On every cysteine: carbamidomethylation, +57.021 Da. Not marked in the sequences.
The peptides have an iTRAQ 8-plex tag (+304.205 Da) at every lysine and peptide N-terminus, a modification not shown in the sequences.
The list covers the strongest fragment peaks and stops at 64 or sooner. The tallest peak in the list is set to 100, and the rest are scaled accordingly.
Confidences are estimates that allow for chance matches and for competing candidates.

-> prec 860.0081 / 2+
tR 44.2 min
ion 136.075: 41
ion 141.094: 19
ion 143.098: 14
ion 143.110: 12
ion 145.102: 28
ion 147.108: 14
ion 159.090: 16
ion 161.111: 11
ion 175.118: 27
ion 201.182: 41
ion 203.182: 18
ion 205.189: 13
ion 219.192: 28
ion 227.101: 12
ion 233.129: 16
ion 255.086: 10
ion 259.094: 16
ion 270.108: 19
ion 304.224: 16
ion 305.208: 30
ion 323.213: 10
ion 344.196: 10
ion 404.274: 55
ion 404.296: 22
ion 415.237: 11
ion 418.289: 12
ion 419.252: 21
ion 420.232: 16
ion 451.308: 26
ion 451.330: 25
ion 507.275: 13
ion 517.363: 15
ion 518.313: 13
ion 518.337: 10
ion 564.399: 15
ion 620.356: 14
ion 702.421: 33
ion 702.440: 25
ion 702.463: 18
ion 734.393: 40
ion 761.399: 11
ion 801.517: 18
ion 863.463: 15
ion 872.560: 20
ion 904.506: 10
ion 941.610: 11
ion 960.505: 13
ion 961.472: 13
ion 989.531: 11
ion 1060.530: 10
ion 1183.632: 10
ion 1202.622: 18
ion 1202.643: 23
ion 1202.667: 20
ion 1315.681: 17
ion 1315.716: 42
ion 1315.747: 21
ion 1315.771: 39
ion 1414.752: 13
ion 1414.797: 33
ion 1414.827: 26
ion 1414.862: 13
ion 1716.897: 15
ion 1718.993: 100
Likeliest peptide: VLGSENLPVFALR (prob. 90%)
Mods: only the fixed ones
Precursor error: -1.0 ppm
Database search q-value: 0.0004
Observed mass: 1718.002 Da
Residues whose order the peaks leave open: G3-N6, P8-L12
Ion assignments:
175.118: y1
404.274: b1
517.363: b2
702.421: y6
904.506: b6
1202.643: y11
1315.747: y12
1414.797: b11-NH3
1718.993: precursor

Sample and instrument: The sample comes from Arachis hypogaea. The sample: run type: fraction series; material: shell; extract: high-pH reversed-phase peptide fraction; itraq channels: mixed treatment conditions. The protease used was trypsin. Which instrument? TripleTOF 5600.